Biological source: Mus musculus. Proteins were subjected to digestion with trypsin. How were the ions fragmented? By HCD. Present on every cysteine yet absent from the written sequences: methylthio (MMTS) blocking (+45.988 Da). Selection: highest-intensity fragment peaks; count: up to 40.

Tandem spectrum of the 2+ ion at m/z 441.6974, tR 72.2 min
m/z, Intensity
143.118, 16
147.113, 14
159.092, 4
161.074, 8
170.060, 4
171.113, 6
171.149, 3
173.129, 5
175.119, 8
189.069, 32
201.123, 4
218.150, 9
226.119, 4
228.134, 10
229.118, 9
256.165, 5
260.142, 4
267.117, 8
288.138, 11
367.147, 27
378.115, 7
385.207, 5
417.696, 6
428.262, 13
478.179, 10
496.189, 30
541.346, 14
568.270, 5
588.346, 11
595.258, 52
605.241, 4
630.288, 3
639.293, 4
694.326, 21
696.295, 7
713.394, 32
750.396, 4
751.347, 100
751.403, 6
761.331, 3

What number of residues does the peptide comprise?
8 amino acid residues.

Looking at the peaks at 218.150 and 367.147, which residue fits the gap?
The gap is 148.997, which matches cysteine (C) with methylthio (MMTS) blocking, residue mass 148.997.

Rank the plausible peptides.
MGVVECAK
Confidence: almost certain
Alternative assignments: none

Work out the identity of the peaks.
147.11 y1+, 161.07 a2+, 189.07 b2+, 201.12 y2-NH3+, 218.15 y2+, 229.12 int(VE), 256.17 int(GVV), 260.14 a3+, 288.14 b3+, 367.15 y3+, 378.12 int(VEC), 385.21 int(GVVE), 478.18 y4-H2O+, 496.19 y4+, 595.26 y5+, 694.33 y6+, 751.35 y7+

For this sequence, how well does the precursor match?
A theoretical m/z of 441.6977 puts the error at -0.8 ppm.

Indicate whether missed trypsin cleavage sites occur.
Missed sites: 0.